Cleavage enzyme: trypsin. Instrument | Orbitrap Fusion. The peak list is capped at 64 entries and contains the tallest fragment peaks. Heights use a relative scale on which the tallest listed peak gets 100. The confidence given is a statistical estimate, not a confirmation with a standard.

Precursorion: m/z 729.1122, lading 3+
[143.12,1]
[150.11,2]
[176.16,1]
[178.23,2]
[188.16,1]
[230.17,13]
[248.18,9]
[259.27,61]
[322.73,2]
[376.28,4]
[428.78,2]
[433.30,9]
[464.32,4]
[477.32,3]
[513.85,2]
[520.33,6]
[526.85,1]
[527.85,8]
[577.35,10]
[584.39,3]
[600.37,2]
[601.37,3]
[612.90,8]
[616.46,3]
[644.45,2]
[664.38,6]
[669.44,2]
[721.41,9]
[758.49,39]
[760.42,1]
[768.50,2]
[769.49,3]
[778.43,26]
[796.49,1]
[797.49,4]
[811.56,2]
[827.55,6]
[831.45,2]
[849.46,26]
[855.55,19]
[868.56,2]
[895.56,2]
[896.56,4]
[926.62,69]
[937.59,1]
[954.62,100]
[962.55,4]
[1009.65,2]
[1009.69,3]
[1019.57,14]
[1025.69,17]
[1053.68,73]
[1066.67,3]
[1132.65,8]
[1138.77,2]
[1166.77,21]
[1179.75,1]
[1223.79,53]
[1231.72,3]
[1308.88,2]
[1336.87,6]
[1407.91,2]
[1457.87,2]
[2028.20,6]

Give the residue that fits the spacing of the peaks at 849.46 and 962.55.
Observed 113.09, residue mass 113.08, matched to leucine or isoleucine (L/I).

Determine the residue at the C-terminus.
Lysine (K).

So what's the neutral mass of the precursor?
Mass (neutral) 2184.315 Da, computed as (m/z − 1.00728) × 3.

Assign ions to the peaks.
376.28 [y1], 433.30 [y2], 520.33 [y3], 577.35 [y4], 664.38 [y5], 721.41 [y6], 778.43 [y7], 849.46 [y8], 962.55 [y9], 1019.57 [y10], 1132.65 [y11], 1231.72 [y12], 644.45 [b2], 322.73 [b2(2+)], 758.49 [b3], 855.55 [b4], 954.62 [b5], 1053.68 [b6], 1166.77 [b7], 1223.79 [b8], 1336.87 [b9], 1407.91 [b10], 760.42 [y7-H2O], 831.45 [y8-H2O], 937.59 [b5-NH3], 796.49 [b13-NH3(2+)], 616.46 [a2], 827.55 [a4], 926.62 [a5], 1025.69 [a6], 1138.77 [a7], 1308.88 [a9], 230.17 [whole tag]

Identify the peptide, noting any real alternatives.
* [+229.1629]-GK[+229.1629]NPVVIGIAGGSGSGK[+229.1629] [99%]

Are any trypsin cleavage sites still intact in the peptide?
1, C-terminal to K2.

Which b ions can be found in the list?
b2, b3, b4, b5, b6, b7, b8, b9 and b10.

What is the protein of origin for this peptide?
Uridine kinase (udk, O32033), residues 2 to 18.